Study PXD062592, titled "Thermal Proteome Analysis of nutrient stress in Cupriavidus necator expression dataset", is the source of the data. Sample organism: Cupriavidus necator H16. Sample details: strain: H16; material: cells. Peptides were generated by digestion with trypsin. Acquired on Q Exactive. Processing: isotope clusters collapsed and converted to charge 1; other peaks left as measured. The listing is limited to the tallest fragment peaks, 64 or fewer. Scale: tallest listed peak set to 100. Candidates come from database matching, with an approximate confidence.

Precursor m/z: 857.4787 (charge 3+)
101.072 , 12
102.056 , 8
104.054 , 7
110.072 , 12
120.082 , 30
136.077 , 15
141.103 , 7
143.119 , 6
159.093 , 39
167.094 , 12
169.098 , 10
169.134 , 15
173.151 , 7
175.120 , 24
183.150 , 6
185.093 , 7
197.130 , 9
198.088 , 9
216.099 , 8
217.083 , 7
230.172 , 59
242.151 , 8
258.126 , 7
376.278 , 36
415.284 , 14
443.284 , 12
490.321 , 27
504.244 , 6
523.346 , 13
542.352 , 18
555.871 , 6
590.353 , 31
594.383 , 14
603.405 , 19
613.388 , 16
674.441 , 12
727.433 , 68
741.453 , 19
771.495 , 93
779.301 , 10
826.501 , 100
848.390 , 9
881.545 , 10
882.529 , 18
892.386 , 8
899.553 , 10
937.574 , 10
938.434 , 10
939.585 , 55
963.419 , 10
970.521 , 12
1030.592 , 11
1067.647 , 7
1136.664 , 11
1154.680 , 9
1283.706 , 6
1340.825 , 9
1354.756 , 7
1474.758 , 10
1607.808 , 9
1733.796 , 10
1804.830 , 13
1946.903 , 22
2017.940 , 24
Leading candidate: (+229.16)-NVVANVLQSEAWMQPALNK(+229.16)
Reliability: 0.99
Mods: a TMT 6/10/11-plex tag on the N-terminus and a TMT 6/10/11-plex tag on K19
Monoisotopic mass: 2569.4092 Da
Cleavages seen: 16 of 18
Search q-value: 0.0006
Organism: Cupriavidus necator
Residues whose order the peaks leave open: N1-V2, E10-A11
Marked peaks: 101.072 Q immonium, 102.056 E immonium, 104.054 M immonium, 141.103 int(PA-CO), 159.093 W immonium, 169.098 int(PA), 198.088 int(QS-H2O), 216.099 int(QS), 217.083 int(SE), 230.172 cleaved tag, 242.151 int(LQ), 258.126 int(AW), 376.278 y1, 415.284 a2, 443.284 b2, 490.321 y2, 542.352 b3, 603.405 y3, 613.388 b4, 674.441 y4, 727.433 b5, 771.495 y5, 826.501 b6, 882.529 y6-NH3, 899.553 y6, 939.585 b7, 970.521 y15-H2O++, 1030.592 y7, 1067.647 b8, 1136.664 b9-H2O, 1154.680 b9, 1354.756 b11